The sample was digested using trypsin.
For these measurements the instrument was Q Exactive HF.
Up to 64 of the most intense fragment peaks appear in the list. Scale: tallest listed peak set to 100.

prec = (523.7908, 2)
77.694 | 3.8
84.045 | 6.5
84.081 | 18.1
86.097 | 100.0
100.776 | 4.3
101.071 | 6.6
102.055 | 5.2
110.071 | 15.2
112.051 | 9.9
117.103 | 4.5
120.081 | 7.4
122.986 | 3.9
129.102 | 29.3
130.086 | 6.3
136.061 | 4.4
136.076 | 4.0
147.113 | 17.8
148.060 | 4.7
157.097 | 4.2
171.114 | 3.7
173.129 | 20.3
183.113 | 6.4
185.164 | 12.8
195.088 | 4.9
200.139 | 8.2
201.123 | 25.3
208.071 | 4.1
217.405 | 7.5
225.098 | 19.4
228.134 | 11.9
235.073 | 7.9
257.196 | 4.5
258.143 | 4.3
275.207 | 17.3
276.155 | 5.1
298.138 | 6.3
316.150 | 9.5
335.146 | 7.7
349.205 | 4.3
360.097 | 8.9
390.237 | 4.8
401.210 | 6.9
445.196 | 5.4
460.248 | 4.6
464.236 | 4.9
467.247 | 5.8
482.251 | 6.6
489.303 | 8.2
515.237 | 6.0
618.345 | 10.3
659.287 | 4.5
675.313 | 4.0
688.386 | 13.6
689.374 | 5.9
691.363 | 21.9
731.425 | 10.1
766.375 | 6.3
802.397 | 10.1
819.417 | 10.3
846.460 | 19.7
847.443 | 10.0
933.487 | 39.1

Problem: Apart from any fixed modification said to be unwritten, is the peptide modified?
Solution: No, none.

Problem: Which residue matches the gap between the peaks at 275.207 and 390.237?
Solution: The gap amounts to 115.030; the matching residue is aspartate (D) at residue mass 115.027.

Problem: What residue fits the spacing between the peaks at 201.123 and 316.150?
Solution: Observed difference: 115.027. Matching residue: aspartate (D). Residue mass: 115.027.

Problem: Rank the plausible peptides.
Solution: ISDIEVDKK, probability 0.99

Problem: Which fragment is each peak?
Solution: 84.045 -> E-H2O immonium, 84.081 -> K-NH3 immonium, 86.097 -> L/I immonium, 102.055 -> E immonium, 129.102 -> y1-H2O+, 130.086 -> y1-NH3+, 147.113 -> y1+, 173.129 -> a2+, 183.113 -> b2-H2O+, 201.123 -> b2+, 257.196 -> y2-H2O+, 275.207 -> y2+, 298.138 -> b3-H2O+, 316.150 -> b3+, 390.237 -> y3+, 445.196 -> int. SDIE, 467.247 -> y8++, 489.303 -> y4+, 618.345 -> y5+, 731.425 -> y6+, 846.460 -> y7+, 933.487 -> y8+

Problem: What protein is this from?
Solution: Valine--tRNA ligase (Vars1, Q9Z1Q9), residues 484 to 492.

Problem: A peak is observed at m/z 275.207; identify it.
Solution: The peak at m/z 275.207 belongs to y2+, i.e. the last 2 residues (KK), charge 1+.

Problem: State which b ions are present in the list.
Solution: b2 and b3.